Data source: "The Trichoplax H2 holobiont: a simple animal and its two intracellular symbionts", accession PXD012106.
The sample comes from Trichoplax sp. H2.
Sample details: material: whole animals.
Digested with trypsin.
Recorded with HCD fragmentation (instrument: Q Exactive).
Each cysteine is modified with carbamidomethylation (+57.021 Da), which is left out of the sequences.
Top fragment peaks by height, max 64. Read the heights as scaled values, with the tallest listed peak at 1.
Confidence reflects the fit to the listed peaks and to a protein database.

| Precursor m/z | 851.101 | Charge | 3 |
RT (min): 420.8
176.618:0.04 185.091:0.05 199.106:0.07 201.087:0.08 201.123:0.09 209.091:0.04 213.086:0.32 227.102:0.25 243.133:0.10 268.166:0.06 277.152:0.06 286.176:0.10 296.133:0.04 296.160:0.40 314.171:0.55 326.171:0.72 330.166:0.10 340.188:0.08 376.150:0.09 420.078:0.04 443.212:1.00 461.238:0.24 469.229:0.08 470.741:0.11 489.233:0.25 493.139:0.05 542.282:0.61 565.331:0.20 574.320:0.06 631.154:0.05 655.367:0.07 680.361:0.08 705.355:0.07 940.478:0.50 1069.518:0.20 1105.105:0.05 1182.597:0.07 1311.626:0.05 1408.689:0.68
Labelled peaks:
| m/z | ion |
|---|---|
| 185.091 | internal-PD-CO |
| 199.106 | internal-PE-CO |
| 201.087 | b(2) |
| 201.123 | internal-SI |
| 209.091 | internal-PE-H2O |
| 213.086 | internal-PD |
| 227.102 | internal-PE |
| 243.133 | internal-IE |
| 277.152 | internal-LY |
| 286.176 | a(3) |
| 296.160 | b(3)-H2O |
| 314.171 | b(3) |
| 326.171 | internal-LPD |
| 330.166 | internal-SIE |
| 340.188 | internal-PEI |
| 376.150 | internal-PYD |
| 443.212 | b(4) |
| 469.229 | internal-PEIE |
| 470.741 | y(8)++ |
| 489.233 | internal-PDLY |
| 542.282 | b(5) |
| 565.331 | y(5) |
| 655.367 | b(6) |
| 680.361 | y(6) |
| 940.478 | y(8) |
| 1069.518 | y(9) |
| 1182.597 | y(10) |
| 1408.689 | y(12) |
Proposed peptide: (ac)-ASIEVLPDLYPEIEPYDTGFLK
P(correct): 99%
Molecular formula: C120H179N23O38
Monoisotopic mass: 2550.2781 Da
Bonds covered: 11 of 21
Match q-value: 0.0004